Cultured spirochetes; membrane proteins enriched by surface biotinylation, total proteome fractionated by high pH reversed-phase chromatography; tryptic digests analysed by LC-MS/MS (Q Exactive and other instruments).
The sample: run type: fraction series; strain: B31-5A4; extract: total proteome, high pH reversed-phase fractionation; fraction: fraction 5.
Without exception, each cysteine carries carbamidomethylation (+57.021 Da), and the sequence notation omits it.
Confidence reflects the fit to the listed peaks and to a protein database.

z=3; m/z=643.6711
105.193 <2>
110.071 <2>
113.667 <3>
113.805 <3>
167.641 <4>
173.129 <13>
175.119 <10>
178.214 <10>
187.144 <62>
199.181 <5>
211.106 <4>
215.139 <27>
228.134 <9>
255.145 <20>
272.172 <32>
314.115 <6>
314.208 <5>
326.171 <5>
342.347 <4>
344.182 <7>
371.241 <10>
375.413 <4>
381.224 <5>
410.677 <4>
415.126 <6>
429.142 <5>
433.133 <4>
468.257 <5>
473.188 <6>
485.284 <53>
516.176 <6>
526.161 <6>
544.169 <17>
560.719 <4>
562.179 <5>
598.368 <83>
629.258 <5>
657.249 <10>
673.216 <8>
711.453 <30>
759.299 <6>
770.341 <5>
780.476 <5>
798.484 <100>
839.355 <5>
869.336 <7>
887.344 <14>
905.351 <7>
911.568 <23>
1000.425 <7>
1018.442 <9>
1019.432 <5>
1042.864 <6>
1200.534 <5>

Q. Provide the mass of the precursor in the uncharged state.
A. Mass (neutral) 1927.991 Da, computed as (m/z − 1.00728) × 3.

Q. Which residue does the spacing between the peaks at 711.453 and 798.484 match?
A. The spacing of 87.031 matches serine (S), whose residue mass is 87.032.

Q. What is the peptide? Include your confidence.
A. TLEW(ox)DDELLSILNVPR, 99%

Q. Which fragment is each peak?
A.
y7: 798.484
y5: 598.368
a2: 187.144
y4: 485.284
y2: 272.172
y6: 711.453
b2: 215.139
y8: 911.568
y2-17: 255.145
b7-18: 887.344
y3: 371.241
y1: 175.119
internal LN: 228.134
b8: 1018.442
b3: 344.182
b8-18: 1000.425
b7: 905.351
internal DDEL: 473.188
internal EW(ox)DD: 562.179
y7-18: 780.476
b8 13C: 1019.432
y4-17: 468.257
internal LLS: 314.208
b10-18: 1200.534
b3-18: 326.171
internal W(ox)DD: 433.133

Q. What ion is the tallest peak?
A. m/z 798.484 = y7; the last 7 residues (SILNVPR), charge 1+.

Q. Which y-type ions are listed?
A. y1, y2, y3, y4, y5, y6, y7 and y8.

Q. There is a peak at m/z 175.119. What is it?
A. Peak m/z 175.119 -> y1: the last residue (R), charge 1+.

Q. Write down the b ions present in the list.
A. b2, b3, b7 and b8.